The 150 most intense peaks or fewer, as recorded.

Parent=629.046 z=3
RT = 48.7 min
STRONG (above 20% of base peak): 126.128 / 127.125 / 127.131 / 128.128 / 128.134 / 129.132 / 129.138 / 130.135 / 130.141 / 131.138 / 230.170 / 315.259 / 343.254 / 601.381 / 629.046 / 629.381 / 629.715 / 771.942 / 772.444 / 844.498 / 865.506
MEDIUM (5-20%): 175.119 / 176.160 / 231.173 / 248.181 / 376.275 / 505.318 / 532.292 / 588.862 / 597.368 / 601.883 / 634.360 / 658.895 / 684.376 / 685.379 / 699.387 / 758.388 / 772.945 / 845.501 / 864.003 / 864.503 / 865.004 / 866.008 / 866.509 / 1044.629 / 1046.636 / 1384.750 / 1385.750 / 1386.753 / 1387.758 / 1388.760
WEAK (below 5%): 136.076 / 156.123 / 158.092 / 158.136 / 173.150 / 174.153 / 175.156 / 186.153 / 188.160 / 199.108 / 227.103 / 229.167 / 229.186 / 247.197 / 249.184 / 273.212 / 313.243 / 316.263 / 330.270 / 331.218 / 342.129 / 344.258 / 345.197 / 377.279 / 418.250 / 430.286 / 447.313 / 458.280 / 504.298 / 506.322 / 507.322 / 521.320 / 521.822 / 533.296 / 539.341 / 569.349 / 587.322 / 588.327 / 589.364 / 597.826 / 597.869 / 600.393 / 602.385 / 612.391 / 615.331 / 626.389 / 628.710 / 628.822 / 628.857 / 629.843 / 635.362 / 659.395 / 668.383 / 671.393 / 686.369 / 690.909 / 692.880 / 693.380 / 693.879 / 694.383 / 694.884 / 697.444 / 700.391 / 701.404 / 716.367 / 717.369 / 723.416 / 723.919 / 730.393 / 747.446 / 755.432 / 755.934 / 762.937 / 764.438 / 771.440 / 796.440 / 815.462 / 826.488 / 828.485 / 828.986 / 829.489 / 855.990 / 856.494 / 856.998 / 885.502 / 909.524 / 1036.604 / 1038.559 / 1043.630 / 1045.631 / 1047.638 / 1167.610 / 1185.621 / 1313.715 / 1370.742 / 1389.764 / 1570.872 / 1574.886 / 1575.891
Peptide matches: {"(+229.16)-IPEDK(+229.16)PLEEK(+229.16)": 0.99}
Elemental formula: C77[13C]12H148N15[15N]3O25 | Intensity explained: 73% | Backbone bonds with an ion: 9 of 9 | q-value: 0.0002 | Precursor neutral mass: 1884.116 Da
Peak labels: 376.275 y1 +K(+229.16), 505.318 y2 +E, 634.360 y3 +E, 747.446 y4 +L, 844.498 y5 +P, 601.381 y6++ +K(+229.16), 658.895 y7++ +D, 723.416 y8++ +E, 771.942 y9++ +P, 343.254 b1 +(+229.16)-I, 569.349 b3 +PE, 684.376 b4 +D, 521.320 b5++ +K(+229.16), 626.389 b7++ +PL, 690.909 b8++ +E, 755.432 b9++ +E, 826.488 y5-H2O, 762.937 y9-H2O++, 315.259 a1, 629.046 prec+++, 199.108 internal-PE-CO, 227.103 internal-PE, 342.129 internal-PED, 697.444 internal-K(+229.16)PLE, 699.387 internal-PEDK(+229.16), 796.440 internal-PEDK(+229.16)P, 909.524 internal-PEDK(+229.16)PL, 230.170 intact tag, 126.128 tag reporter, 127.125 tag reporter, 127.131 tag reporter, 128.128 tag reporter, 128.134 tag reporter, 129.132 tag reporter, 129.138 tag reporter, 130.135 tag reporter, 130.141 tag reporter, 131.138 tag reporter, 231.173 intact tag 13C, 316.263 a1 13C, 344.258 b1 13C, 377.279 y1 13C, 506.322 y2 13C, 521.822 b5++ 13C, 601.883 y6++ 13C, 602.385 y6++ 13C2, 629.381 prec+++ 13C, 629.715 prec+++ 13C2, 635.362 y3 13C, 659.395 y7++ 13C, 685.379 b4 13C, 700.391 internal-PEDK(+229.16) 13C, 723.919 y8++ 13C, 755.934 b9++ 13C, 772.444 y9++ 13C, 772.945 y9++ 13C2, 845.501 y5 13C

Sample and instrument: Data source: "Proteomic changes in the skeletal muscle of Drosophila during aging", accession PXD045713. The sample is from Drosophila melanogaster. Recorded for this sample: run type: fraction series; strain: w1118; material: thorax (skeletal muscle), male; mixed conditions: age 1 week and 8 weeks; fraction: 11. The proteins underwent trypsin digestion. Instrument used: Orbitrap Fusion. Fragmentation used: HCD.